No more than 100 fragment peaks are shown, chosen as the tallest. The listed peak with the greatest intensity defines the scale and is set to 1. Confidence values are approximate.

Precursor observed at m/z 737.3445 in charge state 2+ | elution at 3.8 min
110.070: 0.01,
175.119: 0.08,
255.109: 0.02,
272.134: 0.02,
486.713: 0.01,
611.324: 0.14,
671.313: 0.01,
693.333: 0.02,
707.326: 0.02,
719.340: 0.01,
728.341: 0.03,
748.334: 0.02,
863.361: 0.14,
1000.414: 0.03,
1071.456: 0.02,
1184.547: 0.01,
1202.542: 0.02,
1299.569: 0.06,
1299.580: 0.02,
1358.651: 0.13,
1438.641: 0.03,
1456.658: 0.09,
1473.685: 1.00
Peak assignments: 175.119 [y1+ +R], 611.324 [y5+], 1202.542 [y10+], 1358.651 [y11+ +R], 272.134 [b2+ +DR], 748.334 [b6+], 863.361 [b7+ +D], 1000.414 [b8+ +H], 1071.456 [b9+ +A], 1184.547 [b10+ +I], 1299.569 [b11+ +D], 671.313 [y11-NH3++], 255.109 [b2-NH3+], 728.341 [p-H2O++], 1473.685 [p+], 110.070 [imm H]
Candidate: DRGQYQDHAIDR
Match confidence: 0.99
Other contenders: none close
Modified residues: none
Monoisotopic mass: 1472.6757 Da
Cleavages seen: 8 of 11
Precursor neutral mass: 1472.674 Da
Stretches of unproven order: G3-Q6

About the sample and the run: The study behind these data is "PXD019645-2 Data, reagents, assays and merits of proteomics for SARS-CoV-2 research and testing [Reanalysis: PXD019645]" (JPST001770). Proteolysis: trypsin. Note that the instrument was Orbitrap Fusion Lumos.